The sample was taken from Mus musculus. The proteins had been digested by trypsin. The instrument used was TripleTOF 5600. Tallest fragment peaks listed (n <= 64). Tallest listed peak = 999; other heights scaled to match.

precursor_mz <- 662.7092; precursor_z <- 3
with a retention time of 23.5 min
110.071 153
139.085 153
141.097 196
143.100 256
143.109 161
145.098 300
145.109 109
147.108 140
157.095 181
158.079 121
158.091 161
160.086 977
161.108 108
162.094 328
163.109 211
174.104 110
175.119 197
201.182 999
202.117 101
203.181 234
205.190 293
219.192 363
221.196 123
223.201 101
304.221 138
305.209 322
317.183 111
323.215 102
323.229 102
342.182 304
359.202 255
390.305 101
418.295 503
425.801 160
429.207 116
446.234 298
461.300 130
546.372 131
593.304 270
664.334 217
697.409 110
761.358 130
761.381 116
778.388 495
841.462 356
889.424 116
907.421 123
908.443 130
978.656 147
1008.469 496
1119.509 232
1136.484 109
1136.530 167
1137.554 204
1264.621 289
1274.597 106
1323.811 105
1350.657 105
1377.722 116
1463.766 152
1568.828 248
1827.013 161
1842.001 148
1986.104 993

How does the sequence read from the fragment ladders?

Precursor: m/z 662.7092; charge: 3+; neutral mass: 1985.106 Da.

The y-ion series, read from the C-terminus, with a start of 19.018 (water plus a proton):
y1 175.119: +156.101 = R
y3 359.202: +184.083 = tentatively P + S, order unknown
y4 446.234: +87.032 = S
y5 593.304: +147.070 = F
y6 664.334: +71.030 = A
y7 778.388: +114.054 = N
y8 907.421: +129.033 = E
y9 1008.469: +101.048 = T
y10 1136.530: +128.061 = Q
y11 1568.828: +432.298 = K(+304.21)
Last y ion to whole peptide (MH+): 417.29 = L/I with the terminal +304.21

b series read N-terminus first; origin at a proton (1.007):
b1 418.295: +417.288 = L/I with the terminal +304.21
b3 978.656: +560.361 = tentatively K(+304.21) + Q, order unknown

That gives (+304.21)-LK(+304.21)QTENAFS[184.083]R; these steps do not settle the rest. L stands for leucine or isoleucine, which have the same mass.

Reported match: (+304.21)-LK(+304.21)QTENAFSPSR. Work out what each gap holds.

The gap of 184.083 is PS, calculated 184.085.
Peptide mass: 1985.116 Da (calculated).

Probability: 99%
Peaks accounted for:
m/z 158.091: y1-NH3
m/z 175.119: y1
m/z 305.209: intact tag
m/z 342.182: y3-NH3
m/z 359.202: y3
m/z 390.305: a1
m/z 418.295: b1
m/z 425.801: b2²⁺
m/z 429.207: y4-NH3
m/z 446.234: y4
m/z 593.304: y5
m/z 664.334: y6
m/z 697.409: b7²⁺
m/z 761.358: y7-NH3
m/z 778.388: y7
m/z 889.424: y8-H2O
m/z 907.421: y8
m/z 978.656: b3
m/z 1008.469: y9
m/z 1119.509: y10-NH3
m/z 1136.530: y10
m/z 1568.828: y11
m/z 1986.104: precursor